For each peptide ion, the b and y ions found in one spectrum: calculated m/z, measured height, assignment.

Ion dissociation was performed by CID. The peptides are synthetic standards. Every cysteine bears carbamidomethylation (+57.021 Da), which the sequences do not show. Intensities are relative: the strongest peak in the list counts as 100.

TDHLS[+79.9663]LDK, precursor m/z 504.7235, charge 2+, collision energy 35
[147.1128, 8] (y1)
[217.0819, 10] (b2)
[234.1161, 7] (b4++)
[262.1397, 26] (y2)
[271.6147, 4] (y4++)
[317.6153, 9] (b5++)
[328.1568, 4] (y5++)
[354.1408, 22] (b3)
[374.1573, 7] (b6++)
[375.2238, 28] (y3)
[396.6862, 100] (y6++)
[431.6707, 14] (b7++)
[454.1997, 19] (y7++)
[467.2249, 24] (b4)
[542.2222, 25] (y4)
[634.2232, 14] (b5)
[655.3062, 11] (y5)
[747.3073, 9] (b6)
[792.3652, 15] (y6)
[862.3342, 25] (b7)

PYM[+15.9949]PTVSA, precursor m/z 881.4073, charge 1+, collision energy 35
[261.1234, 3] (b2)
[408.1588, 60] (b3)
[474.2558, 39] (y5)
[505.2115, 3] (b4)
[606.2592, 10] (b5)
[621.2913, 33] (y6)
[705.3276, 100] (b6)
[784.3546, 2] (y7)
[792.3597, 35] (b7)

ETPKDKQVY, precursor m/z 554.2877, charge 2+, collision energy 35
[182.0812, 6] (y1)
[231.0975, 6] (b2)
[281.1496, 10] (y2)
[390.7162, 4] (y6++)
[409.2082, 4] (y3)
[439.2425, 100] (y7++)
[463.7507, 12] (b8++)
[489.7664, 20] (y8++)
[537.3031, 74] (y4)
[571.2722, 2] (b5)
[652.3301, 8] (y5)
[699.3672, 4] (b6)
[780.4250, 4] (y6)
[827.4258, 4] (b7)
[877.4778, 22] (y7)

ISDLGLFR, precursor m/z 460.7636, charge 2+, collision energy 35
[175.1190, 3] (y1)
[201.1234, 28] (b2)
[316.1503, 32] (b3)
[322.1874, 19] (y2)
[429.2344, 30] (b4)
[435.2714, 14] (y3)
[486.2558, 8] (b5)
[492.2929, 100] (y4)
[599.3399, 9] (b6)
[605.3770, 27] (y5)
[720.4039, 94] (y6)
[746.4083, 4] (b7)
[807.4359, 45] (y7)